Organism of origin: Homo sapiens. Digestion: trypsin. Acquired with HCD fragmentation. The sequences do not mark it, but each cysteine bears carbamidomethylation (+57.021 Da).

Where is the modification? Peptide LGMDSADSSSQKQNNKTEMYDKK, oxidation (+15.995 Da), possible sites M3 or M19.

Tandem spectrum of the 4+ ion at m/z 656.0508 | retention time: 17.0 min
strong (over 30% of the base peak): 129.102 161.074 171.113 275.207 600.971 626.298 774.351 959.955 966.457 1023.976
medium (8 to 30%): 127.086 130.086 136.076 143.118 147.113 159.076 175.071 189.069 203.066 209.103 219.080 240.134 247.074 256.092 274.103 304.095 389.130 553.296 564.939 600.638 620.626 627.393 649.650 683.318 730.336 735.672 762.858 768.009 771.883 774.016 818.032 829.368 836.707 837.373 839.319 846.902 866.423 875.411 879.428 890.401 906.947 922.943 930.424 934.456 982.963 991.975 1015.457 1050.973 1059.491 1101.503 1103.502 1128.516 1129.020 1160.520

With the modification at M19, the peptide reads LGMDSADSSSQKQNNKTEM[+15.9949]YDKK. For y16++ at 966.457, y17++ at 1023.976 and y20++ at 1160.520, M19 gives a match and placement on M3 gives none.

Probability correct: 99%
Fragment annotation: 129.10: y1-H2O, 130.09: y1-NH3, 136.08: Y immonium, 143.12: a2, 147.11: y1, 171.11: b2, 256.09: DSA-H2O internal, 274.10: DSA internal, 275.21: y2, 304.10: GMD internal, 389.13: DSAD internal, 553.30: y4, 735.67: y19+++, 771.88: y12++, 774.02: y20+++, 774.35: y20+++ M+1, 829.37: y6, 836.71: y22+++, 837.37: b16-H2O++, 866.42: y7-CH4SO, 879.43: y14++, 922.94: y15++, 930.42: y7, 934.46: y16-CH4SO++, 966.46: y16++, 991.98: y17-CH4SO++, 1015.46: y17-NH3++, 1023.98: y17++, 1050.97: y18-NH3++, 1059.49: y18++, 1128.52: y20-CH4SO++, 1129.02: y20-CH4SO++ M+1, 1160.52: y20++